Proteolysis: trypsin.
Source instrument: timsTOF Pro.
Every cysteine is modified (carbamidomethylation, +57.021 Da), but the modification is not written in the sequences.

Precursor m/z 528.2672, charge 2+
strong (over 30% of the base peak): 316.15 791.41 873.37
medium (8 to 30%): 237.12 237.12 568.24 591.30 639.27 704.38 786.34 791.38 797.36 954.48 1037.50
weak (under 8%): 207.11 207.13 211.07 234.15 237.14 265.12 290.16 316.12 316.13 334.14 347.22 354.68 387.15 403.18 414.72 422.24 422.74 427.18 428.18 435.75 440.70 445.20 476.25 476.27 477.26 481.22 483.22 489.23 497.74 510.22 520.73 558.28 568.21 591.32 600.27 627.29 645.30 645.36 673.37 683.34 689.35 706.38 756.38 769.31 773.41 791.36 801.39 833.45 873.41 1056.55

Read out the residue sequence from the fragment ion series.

The precursor's neutral mass is 1054.520 Da, given m/z 528.2672 and charge 2+.

For the y series, read from the C-terminus and start from water plus a proton (19.018):
y2 234.15: +215.13 = possibly K + S
y3 347.22: +113.07 = L/I
y4 476.27: +129.05 = E
y5 591.30: +115.03 = D
y6 704.38: +113.08 = L/I
y7 791.41: +87.03 = S
y8 954.48: +163.07 = Y
Beyond the last y ion, up to the whole peptide (MH+): 101.05 = T

Combined: TYSLDEL<215.13>. These steps give only the mass of each gap. Leu and Ile weigh the same, so both are written L.

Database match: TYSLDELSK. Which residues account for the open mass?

215.13 = SK (calculated 215.127)
Its calculated mass is 1054.518 Da, and the precursor gives 1054.520.

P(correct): 99%
Annotated peaks:
791.41: y7
237.12: a2
591.30: y5
704.38: y6
954.48: y8
476.27: y4
265.12: b2
234.15: y2
347.22: y3
773.41: y7-H2O
334.14: b3-H2O